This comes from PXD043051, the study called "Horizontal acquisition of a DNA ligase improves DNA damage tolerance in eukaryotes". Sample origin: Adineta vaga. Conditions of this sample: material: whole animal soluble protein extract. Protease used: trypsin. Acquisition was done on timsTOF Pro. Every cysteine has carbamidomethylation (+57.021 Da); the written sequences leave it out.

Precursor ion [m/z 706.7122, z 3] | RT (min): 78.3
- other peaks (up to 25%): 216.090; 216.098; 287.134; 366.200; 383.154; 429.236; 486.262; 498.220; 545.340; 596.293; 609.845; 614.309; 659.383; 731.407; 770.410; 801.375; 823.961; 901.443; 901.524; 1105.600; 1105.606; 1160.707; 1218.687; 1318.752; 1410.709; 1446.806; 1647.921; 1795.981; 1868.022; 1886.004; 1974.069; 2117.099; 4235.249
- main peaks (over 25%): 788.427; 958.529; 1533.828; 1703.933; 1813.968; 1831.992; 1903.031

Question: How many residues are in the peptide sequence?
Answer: The peptide is 21 residues long.

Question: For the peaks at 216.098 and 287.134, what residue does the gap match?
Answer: The two peaks differ by 71.036; this matches alanine (A), residue mass 71.037.

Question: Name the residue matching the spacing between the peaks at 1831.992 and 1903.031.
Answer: Delta = 71.039; match: alanine (A) (residue mass 71.037).

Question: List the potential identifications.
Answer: SGAAQGLSEVIFGLGADRLEK
Confidence: confident, 99%

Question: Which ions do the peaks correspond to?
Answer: {"545.34": "y4", "731.41": "y6", "788.43": "y7", "958.53": "y9", "1105.60": "y10", "1218.69": "y11", "609.85": "y11++", "659.38": "y12++", "1446.81": "y13", "1533.83": "y14", "823.96": "y15++", "1703.93": "y16", "1831.99": "y17", "1903.03": "y18", "1974.07": "y19", "216.10": "b3", "287.13": "b4", "801.38": "b9", "770.41": "y7-H2O", "1813.97": "y17-H2O", "1886.00": "y18-NH3", "429.24": "internal LSEV"}

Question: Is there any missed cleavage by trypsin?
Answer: Yes, 1; the enzyme did not cut after R18.

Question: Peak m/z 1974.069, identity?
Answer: Ion: y19. m/z: 1974.069. Corresponds to the last 19 residues (AAQGLSEVIFGLGADRLEK), charge 1+.

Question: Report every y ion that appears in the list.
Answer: y4, y6, y7, y9, y10, y11, y12, y13, y14, y15, y16, y17, y18 and y19.